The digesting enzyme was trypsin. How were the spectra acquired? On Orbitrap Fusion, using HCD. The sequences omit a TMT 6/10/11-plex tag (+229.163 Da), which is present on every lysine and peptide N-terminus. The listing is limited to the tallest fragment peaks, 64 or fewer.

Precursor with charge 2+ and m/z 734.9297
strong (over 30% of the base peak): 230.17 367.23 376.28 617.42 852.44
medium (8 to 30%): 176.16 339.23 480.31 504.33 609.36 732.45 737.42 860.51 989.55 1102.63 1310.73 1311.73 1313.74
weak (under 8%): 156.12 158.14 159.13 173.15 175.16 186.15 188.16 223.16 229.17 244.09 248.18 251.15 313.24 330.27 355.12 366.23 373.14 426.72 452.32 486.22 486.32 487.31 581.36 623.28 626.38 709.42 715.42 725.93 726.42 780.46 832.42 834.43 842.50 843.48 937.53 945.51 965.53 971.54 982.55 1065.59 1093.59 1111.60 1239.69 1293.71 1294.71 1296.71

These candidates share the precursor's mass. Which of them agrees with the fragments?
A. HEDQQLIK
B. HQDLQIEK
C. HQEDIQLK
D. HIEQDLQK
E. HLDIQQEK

Option D: HIEQDLQK.

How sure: almost certain, 99%
Marked peaks:
y1	376.28
y2	504.33
y3	617.42
y4	732.45
y5	860.51
y6	989.55
y7	1102.63
b1	367.23
b2	480.31
b3	609.36
b4	737.42
b5	852.44
b5++	426.72
b6	965.53
b7	1093.59
y2-H2O	486.32
y2-NH3	487.31
y4-NH3	715.42
y5-H2O	842.50
y5-NH3	843.48
y6-H2O	971.54
b5-H2O	834.43
a1	339.23
a2	452.32
a3	581.36
a4	709.42
a6	937.53
a7	1065.59
precursor-H2O++	725.93
precursor-NH3++	726.42
internal QD	244.09
internal EQD-H2O	355.12
internal EQD	373.14
internal IEQD	486.22
whole tag	230.17